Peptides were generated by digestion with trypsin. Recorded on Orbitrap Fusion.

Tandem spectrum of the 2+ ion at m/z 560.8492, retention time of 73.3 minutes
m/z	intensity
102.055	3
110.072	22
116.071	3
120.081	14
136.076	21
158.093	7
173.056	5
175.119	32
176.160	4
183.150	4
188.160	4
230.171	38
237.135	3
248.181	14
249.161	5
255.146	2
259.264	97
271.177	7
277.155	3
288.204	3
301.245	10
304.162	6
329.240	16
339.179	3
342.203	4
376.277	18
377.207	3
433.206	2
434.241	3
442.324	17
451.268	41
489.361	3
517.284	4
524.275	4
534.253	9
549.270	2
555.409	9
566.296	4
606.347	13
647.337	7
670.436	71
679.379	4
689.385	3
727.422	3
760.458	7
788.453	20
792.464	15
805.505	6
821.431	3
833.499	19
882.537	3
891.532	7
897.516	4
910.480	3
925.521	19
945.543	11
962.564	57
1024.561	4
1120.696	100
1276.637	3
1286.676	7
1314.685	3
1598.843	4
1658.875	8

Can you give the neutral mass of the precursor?
Applying (m/z − 1.00728) × 2 yields 1119.684 Da.

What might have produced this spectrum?
[TMT6plex]-VLIDYLR (high, 99%)

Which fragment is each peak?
{"y(1)": 175.12, "y(2)": 288.20, "y(3)": 451.27, "y(4)": 566.30, "y(5)": 679.38, "y(6)": 792.46, "b(1)": 329.24, "b(2)": 442.32, "b(3)": 555.41, "b(4)": 670.44, "b(5)": 833.50, "y(1)-17": 158.09, "y(2)-17": 271.18, "y(3)-17": 434.24, "y(4)-17": 549.27, "a(1)": 301.25, "a(5)": 805.51, "precursor": 1120.70, "internal-LID": 342.20, "imm. Y": 136.08, "whole tag": 230.17}

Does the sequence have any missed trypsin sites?
It has none.

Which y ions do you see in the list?
y1, y2, y3, y4, y5 and y6.

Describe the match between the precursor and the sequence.
m/z calculated: 560.8500. Resulting error: -1.5 ppm.

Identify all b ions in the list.
b1, b2, b3, b4 and b5.